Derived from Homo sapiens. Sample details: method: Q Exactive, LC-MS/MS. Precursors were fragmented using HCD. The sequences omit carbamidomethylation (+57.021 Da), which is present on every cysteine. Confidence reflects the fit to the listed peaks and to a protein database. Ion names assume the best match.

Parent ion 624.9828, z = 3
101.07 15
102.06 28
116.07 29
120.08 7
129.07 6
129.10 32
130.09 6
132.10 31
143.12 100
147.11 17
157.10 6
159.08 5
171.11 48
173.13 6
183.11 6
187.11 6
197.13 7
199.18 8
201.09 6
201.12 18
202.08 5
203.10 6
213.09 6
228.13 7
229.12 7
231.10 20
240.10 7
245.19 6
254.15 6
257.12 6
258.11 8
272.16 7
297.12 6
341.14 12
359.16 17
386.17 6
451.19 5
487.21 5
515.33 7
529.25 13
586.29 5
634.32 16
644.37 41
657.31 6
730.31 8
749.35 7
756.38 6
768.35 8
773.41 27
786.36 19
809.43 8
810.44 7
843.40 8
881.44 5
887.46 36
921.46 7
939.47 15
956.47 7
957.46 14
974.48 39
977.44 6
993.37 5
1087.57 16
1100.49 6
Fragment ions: imm Q = 101.07; imm E = 102.06; GA internal = 129.07; y1 = 132.10; a2 = 143.12; b2 = 171.11; VT-28 internal = 173.13; VT-18 internal = 183.11; AE internal = 201.09; VT internal = 201.12; SN internal = 202.08; TE-28 internal = 203.10; TE-18 internal = 213.09; NL internal = 228.13; TE internal = 231.10; EQ-18 internal = 240.10; y2 = 245.19; b3-18 = 254.15; QGA internal = 257.12; EQ internal = 258.11; b3 = 272.16; TEQ-18 internal = 341.14; TEQ internal = 359.16; EQGA internal = 386.17; y4 = 515.33; b6 = 586.29; y5 = 644.37; b7 = 657.31; b14-17^2 = 749.35; y6-17 = 756.38; b8-18 = 768.35; y6 = 773.41; b8 = 786.36; y15-17^2 = 843.40; b9-18 = 881.44; y7 = 887.46; y8-18 = 956.47; y8-17 = 957.46; y8 = 974.48; y9 = 1087.57
Best hit: AVTEQGAELSNEERNLL
Probability: 99%
Modifications: none; Molecular formula: C77H129N23O31; Bonds covered: 12 of 16; Protein: 14-3-3 protein theta (YWHAQ, P27348); Protein's organism: Homo sapiens; Precursor neutral mass: 1871.927 Da; Residues the ladder does not order: A1-V2, E4-G6, R14-N15